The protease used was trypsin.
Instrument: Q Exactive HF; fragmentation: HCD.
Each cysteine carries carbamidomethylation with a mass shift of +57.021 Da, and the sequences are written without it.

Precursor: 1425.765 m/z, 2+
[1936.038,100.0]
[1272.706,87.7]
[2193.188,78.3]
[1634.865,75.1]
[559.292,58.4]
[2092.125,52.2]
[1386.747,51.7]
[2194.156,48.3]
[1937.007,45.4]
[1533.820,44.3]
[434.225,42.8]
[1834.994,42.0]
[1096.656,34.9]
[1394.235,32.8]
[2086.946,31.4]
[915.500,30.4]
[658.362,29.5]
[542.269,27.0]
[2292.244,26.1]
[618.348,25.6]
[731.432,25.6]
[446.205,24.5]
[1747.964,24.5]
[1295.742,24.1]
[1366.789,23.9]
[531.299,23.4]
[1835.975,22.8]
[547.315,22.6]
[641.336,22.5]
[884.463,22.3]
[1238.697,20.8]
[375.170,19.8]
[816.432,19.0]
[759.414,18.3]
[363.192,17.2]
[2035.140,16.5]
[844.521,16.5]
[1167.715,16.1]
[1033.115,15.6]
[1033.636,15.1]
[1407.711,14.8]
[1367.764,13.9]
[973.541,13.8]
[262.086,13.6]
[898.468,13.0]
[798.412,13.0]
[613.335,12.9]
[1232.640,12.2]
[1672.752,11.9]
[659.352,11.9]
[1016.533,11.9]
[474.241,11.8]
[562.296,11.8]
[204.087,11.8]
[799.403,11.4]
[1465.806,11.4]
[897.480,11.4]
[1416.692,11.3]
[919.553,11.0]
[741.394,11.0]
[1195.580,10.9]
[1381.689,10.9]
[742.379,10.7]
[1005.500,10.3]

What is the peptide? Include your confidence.
AIM[Oxidation]NLVTGVTSLTFNPTTEILAIASEK
P(correct): 0.99

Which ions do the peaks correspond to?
{"int(M[Oxidation]N)": 262.09, "y3": 363.19, "int(IM[Oxidation]N)": 375.17, "y4": 434.23, "b4": 446.21, "int(M[Oxidation]NLV)": 474.24, "a5": 531.30, "b5-17": 542.27, "y5": 547.32, "b5": 559.29, "y6": 618.35, "b6-17": 641.34, "b6": 658.36, "y7": 731.43, "b7-18": 741.39, "b7-17": 742.38, "b7": 759.41, "b8-18": 798.41, "b8-17": 799.40, "b8": 816.43, "y8": 844.52, "b9-18": 897.48, "b9-17": 898.47, "b9": 915.50, "b10": 1016.53, "y12": 1272.71, "y13": 1386.75, "y14": 1533.82, "y15": 1634.87, "y16": 1747.96, "y17": 1834.99, "y18": 1936.04, "y20": 2092.13, "y21": 2193.19, "y22": 2292.24}

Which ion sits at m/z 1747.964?
Assignment for m/z 1747.964: y16, i.e. the last 16 residues (LTFNPTTEILAIASEK), charge 1+.

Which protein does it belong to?
U3 small nucleolar RNA-associated protein 18 homolog (UTP18, Q9Y5J1), residues 468 to 494.

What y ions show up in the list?
y3, y4, y5, y6, y7, y8, y12, y13, y14, y15, y16, y17, y18, y20, y21 and y22.

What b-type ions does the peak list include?
b4, b5, b6, b7, b8, b9 and b10.